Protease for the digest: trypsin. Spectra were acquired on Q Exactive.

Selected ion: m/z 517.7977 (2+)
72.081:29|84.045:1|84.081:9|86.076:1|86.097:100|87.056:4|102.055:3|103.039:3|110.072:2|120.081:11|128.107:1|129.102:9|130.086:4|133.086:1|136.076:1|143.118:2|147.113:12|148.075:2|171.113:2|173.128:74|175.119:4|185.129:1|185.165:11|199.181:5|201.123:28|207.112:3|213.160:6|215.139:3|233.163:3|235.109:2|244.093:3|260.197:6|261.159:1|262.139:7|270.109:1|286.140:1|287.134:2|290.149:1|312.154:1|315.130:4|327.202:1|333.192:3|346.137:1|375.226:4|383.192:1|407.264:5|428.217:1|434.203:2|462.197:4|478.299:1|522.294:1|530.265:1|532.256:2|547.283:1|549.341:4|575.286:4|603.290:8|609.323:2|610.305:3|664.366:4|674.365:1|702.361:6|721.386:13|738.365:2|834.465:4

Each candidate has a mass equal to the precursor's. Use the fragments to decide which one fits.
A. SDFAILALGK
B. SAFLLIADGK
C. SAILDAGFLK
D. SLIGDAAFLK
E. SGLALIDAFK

Option D. How many b and y ions does each candidate match? 1 for A, 1 for B, 3 for C, 9 for D and 1 for E.

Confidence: firm
Annotated peaks: y1 (147.11); y2 (260.20); y3 (407.26); y4 (478.30); y5 (549.34); y6 (664.37); y7 (721.39); y8 (834.47); b2 (201.12); y1-18 (129.10); y1-17 (130.09); a2 (173.13); IG-28 internal (143.12); IG internal (171.11); FL-28 internal (233.16); GDA internal (244.09); FL internal (261.16); IGD internal (286.14); AAF internal (290.15); GDAA internal (315.13); K-17 immonium (84.08); L/I immonium (86.10); F immonium (120.08)